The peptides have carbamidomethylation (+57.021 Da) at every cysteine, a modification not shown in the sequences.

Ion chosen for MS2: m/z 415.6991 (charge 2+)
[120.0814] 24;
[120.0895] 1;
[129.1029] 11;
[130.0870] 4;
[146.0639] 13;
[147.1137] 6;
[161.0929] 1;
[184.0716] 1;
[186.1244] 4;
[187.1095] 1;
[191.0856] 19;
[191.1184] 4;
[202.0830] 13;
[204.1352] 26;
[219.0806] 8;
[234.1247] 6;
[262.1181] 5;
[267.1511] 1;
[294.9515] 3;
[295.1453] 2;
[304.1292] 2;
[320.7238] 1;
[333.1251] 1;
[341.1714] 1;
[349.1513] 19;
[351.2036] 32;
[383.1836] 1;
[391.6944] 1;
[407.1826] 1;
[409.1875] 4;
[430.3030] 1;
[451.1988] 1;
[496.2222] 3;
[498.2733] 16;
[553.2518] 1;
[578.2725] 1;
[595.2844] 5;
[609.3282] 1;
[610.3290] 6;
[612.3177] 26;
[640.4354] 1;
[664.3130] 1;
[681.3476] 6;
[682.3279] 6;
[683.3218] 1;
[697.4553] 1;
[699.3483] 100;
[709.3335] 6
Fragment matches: y(1) +K at 147.11, y(2) +G at 204.14, y(3) +F at 351.20, y(4) +F at 498.27, y(5) +N at 612.32, y(6) +S at 699.35, b(2) +MS at 219.08, b(3) +N at 333.13, y(1)-H2O at 129.10, y(1)-NH3 at 130.09, y(2)-H2O at 186.12, y(2)-NH3 at 187.11, y(5)-NH3 at 595.28, y(6)-NH3 at 682.33, y(6)-H2O++ at 341.17, a(2) at 191.09, precursor-NH3++ at 407.18, int(SN-H2O) at 184.07, int(SN) at 202.08, int(NF-CO) at 234.12, int(NF) at 262.12, int(FF-CO) at 267.15, int(FF) at 295.15, int(SNF) at 349.15, int(NFF) at 409.19, int(SNFF) at 496.22, F immonium at 120.08
First choice: MSNFFGK
Conf.: 99%
PTMs: none
Calculated mass: 829.3793 Da
Protein: DNA polymerase delta subunit 3 (POLD3, Q15054)
Residues: 235-241
Stretches of unproven order: none

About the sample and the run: The analysed material came from Homo sapiens. Fragmentation = HCD.